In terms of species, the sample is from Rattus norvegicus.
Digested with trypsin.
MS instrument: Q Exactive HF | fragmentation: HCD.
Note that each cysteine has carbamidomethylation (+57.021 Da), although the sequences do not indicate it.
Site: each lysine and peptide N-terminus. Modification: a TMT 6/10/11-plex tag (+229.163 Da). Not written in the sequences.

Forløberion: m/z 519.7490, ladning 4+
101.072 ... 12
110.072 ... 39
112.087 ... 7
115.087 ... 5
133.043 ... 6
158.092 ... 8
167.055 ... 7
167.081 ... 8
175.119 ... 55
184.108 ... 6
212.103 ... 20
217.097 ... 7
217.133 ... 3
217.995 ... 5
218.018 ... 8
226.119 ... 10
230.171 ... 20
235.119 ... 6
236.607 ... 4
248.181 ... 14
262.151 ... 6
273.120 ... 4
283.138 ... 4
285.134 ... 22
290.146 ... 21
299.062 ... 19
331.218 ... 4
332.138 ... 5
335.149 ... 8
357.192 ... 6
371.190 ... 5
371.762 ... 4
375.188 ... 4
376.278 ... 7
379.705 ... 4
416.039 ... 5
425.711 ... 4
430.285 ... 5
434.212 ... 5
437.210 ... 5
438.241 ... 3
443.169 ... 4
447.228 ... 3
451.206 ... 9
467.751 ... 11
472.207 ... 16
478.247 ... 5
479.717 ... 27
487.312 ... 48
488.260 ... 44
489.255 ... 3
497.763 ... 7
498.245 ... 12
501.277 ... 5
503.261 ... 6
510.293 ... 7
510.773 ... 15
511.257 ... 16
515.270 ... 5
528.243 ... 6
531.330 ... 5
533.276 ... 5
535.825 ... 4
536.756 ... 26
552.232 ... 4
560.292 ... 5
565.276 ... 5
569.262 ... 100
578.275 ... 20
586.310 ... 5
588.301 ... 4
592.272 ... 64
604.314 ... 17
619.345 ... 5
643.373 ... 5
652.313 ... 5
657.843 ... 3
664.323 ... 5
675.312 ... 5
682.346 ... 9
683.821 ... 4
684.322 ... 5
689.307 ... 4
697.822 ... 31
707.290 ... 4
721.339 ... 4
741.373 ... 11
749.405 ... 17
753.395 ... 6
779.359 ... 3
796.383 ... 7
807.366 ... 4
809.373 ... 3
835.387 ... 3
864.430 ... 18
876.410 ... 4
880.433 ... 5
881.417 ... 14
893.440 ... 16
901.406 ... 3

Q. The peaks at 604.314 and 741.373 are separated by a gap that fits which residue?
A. A residue mass of 137.059, that of histidine (H), matches the observed gap of 137.059.

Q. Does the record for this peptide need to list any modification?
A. None.

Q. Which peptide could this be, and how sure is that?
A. DGTTHCGPQPNLPHCR
Probability correct: 99%

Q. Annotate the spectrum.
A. 101.072 -> Q immonium, 110.072 -> H immonium, 112.087 -> R-NH3 immonium, 133.043 -> C(cam) immonium, 158.092 -> y(1)-NH3, 175.119 -> y(1), 184.108 -> internal PN-CO, 212.103 -> internal PN, 226.119 -> internal PQ, 230.171 -> cleaved tag, 235.119 -> internal PH, 236.607 -> y(3)(2+), 283.138 -> internal GPQ, 285.134 -> y(4)(2+), 335.149 -> y(2), 371.190 -> b(5)(2+), 443.169 -> internal CGPQ, 447.228 -> y(7)(2+), 451.206 -> b(6)(2+), 472.207 -> y(3), 479.717 -> b(7)(2+), 503.261 -> b(3), 511.257 -> y(8)(2+), 528.243 -> b(8)(2+), 552.232 -> y(4)-NH3, 569.262 -> y(4), 586.310 -> b(4)-H2O, 592.272 -> b(9)(2+), 604.314 -> b(4), 682.346 -> y(5), 689.307 -> b(11)-NH3(2+), 697.822 -> b(11)(2+), 741.373 -> b(5), 779.359 -> y(6)-NH3, 796.383 -> y(6), 876.410 -> y(7)-NH3, 893.440 -> y(7), 901.406 -> b(6)

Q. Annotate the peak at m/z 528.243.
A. Peak m/z 528.243 -> b(8)(2+): the first 8 residues (DGTTHCGP), charge 2+.

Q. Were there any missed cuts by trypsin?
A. None were missed.